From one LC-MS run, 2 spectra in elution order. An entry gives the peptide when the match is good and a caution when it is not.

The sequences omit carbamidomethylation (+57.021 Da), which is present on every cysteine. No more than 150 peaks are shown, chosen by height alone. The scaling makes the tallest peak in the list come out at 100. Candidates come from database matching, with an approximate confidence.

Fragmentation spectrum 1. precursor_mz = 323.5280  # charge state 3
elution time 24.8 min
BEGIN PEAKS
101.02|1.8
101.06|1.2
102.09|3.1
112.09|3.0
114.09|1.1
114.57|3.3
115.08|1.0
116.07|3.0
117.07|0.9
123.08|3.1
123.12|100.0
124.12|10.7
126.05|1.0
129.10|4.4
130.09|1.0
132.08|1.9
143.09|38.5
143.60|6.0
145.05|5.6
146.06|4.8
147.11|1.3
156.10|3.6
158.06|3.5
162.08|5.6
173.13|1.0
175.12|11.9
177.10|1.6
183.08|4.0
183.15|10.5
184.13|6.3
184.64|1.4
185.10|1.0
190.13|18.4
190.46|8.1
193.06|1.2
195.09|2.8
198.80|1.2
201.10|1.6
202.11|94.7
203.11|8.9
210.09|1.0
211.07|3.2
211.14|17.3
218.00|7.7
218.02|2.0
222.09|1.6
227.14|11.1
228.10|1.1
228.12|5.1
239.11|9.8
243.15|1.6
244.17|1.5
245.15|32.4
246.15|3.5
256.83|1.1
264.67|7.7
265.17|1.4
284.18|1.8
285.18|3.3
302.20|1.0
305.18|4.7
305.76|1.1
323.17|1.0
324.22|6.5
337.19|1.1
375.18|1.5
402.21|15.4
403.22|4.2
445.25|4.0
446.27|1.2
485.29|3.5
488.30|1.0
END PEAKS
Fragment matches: none made
Ranked matches: unidentified
Measured neutral mass: 967.562 Da

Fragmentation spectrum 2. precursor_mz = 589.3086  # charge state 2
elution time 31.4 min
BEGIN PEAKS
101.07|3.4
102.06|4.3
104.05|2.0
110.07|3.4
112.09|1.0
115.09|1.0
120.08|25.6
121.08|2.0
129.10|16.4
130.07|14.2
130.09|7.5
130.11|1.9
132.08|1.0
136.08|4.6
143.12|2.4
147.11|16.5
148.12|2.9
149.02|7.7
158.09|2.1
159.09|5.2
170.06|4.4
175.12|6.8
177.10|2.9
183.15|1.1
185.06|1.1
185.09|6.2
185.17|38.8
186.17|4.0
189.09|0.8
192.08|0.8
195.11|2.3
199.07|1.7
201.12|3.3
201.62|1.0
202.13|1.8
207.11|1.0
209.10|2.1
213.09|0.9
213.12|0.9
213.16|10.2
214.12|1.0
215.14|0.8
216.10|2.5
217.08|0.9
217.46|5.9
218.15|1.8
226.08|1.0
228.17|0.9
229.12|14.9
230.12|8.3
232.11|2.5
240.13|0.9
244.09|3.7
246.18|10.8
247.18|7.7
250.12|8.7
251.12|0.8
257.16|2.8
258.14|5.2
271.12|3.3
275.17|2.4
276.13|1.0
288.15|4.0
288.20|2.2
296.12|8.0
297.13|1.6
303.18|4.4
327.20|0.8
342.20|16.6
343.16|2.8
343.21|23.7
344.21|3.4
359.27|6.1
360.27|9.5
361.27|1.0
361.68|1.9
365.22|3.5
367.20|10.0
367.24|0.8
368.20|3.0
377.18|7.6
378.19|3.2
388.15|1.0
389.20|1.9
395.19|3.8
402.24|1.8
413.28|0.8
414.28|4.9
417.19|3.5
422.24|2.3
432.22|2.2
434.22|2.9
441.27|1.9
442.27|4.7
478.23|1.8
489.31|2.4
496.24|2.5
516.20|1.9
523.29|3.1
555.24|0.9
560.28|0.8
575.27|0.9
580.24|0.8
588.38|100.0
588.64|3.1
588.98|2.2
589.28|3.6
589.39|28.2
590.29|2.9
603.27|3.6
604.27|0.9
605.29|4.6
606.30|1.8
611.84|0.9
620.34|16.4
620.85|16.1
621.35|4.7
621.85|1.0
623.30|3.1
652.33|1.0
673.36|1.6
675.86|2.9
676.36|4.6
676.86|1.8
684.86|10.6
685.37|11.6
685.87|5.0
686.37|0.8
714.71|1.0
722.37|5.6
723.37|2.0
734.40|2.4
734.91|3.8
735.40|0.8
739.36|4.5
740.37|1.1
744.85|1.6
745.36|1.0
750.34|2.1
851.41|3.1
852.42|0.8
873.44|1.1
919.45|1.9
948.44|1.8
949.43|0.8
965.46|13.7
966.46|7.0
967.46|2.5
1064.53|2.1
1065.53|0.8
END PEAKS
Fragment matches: none made
Ranked matches: unidentified
Measured neutral mass: 1176.603 Da

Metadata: The sample material stems from Homo sapiens. The study characterises the protein composition of HDL particles isolated from plasma of non-diabetic hemodialysis patients and compares it with HDL from healthy potential kidney donors. Label-free quantification identifies HDL proteins that are more or less abundant in hemodialysis patients. Digestion was done with trypsin. Spectra were acquired on Q Exactive.